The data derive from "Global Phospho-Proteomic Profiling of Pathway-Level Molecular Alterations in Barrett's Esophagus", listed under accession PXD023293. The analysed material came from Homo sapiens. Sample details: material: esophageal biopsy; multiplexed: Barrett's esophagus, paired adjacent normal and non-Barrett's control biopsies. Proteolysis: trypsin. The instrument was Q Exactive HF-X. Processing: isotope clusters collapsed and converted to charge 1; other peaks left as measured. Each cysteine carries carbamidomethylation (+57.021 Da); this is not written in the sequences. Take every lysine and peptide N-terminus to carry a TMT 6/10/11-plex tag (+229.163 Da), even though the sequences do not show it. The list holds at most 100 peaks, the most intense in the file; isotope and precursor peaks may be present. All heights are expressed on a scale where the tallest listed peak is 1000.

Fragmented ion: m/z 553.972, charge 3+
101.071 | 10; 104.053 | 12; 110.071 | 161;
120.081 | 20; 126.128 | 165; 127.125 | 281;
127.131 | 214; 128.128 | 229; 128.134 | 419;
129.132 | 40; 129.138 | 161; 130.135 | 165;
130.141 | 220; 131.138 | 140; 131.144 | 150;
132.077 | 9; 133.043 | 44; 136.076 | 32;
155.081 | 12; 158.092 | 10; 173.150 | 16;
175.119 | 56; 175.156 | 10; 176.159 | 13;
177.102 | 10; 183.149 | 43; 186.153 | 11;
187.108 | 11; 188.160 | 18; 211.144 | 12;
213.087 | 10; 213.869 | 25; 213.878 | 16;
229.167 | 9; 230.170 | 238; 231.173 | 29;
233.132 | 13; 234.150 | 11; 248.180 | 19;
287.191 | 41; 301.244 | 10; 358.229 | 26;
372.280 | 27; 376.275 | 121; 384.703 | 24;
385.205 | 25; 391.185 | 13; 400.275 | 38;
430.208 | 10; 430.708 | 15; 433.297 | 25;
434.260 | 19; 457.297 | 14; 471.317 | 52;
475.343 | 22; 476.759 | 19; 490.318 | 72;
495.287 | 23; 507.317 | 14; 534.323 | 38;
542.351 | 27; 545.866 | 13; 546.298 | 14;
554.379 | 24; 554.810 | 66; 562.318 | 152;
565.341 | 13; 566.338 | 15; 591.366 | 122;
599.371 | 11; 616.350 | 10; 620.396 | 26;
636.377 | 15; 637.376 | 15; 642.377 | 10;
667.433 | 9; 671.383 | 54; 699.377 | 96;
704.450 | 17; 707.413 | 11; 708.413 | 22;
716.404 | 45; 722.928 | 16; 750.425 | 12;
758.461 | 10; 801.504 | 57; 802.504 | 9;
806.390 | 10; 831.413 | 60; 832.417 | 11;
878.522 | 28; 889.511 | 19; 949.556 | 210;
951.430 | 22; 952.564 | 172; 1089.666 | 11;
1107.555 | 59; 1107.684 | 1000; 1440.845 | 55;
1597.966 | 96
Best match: FGQHCPITGGK (confidence 0.98)
PTMs: only the fixed ones | Elemental formula: C68[13C]8H120N18[15N]2O19S | Theoretical neutral mass: 1658.8968 Da | Explained intensity: 55% | Cleavages seen: 9 of 10 | Measured neutral mass: 1658.894 Da | Peptide ends: one end was not made by the enzyme | Stretches of unproven order: F1-G2
Ions assigned:
128.13: reporter ion
127.13: reporter ion
230.17: intact tag
128.13: reporter ion
130.14: reporter ion
127.13: reporter ion
130.14: reporter ion
126.13: reporter ion
129.14: reporter ion
110.07: imm. H
562.32: b3
131.14: reporter ion
131.14: reporter ion
591.37: y4
376.28: y1
699.38: b4
490.32: y3
801.50: y6
671.38: a4
133.04: imm. C(cam)
129.13: reporter ion
534.32: a3
231.17: intact tag iso1
433.30: y2
120.08: imm. F
434.26: b2
704.45: y5
101.07: imm. Q
430.21: b5²⁺
802.50: y6 iso1